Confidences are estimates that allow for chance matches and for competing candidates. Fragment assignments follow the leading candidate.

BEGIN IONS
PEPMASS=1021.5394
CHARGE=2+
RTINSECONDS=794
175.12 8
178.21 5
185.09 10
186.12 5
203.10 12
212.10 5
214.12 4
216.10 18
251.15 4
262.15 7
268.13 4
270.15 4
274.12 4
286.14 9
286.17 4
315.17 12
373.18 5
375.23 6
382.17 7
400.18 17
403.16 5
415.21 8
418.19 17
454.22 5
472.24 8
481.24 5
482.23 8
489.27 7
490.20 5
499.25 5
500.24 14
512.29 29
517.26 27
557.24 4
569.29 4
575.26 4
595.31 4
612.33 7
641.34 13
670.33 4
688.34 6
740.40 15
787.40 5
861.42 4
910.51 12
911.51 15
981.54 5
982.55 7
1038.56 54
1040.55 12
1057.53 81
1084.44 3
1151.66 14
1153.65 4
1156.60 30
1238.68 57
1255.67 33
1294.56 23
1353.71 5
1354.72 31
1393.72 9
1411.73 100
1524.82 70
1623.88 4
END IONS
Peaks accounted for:
y1: 175.12
b3: 286.17
internal-VSQ: 315.17
internal-IEC(cam): 403.16
b4: 415.21
y9-NH3(2+): 472.24
b5-H2O: 557.24
b5: 575.26
b6-H2O: 670.33
b6: 688.34
b7: 787.40
y8: 861.42
y10: 1057.53
y11: 1156.60
y12: 1255.67
y13: 1354.72
Plausible peptides: {"TAIEC(cam)LVVVPVSQASANQR": "99%"}
Molecular formula: C86H148N26O29S; Precursor mass error: +0.8 ppm; Intensity explained: 26%; Backbone bonds with an ion: 9 of 18; Order taken from the database: T1-I3, P10-V11, S12-Q18

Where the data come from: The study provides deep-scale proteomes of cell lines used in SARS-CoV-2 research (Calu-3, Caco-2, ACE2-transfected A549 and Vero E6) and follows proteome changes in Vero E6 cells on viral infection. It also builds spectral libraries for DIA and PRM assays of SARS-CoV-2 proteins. enzyme=trypsin. Instrument of acquisition: Orbitrap Fusion Lumos.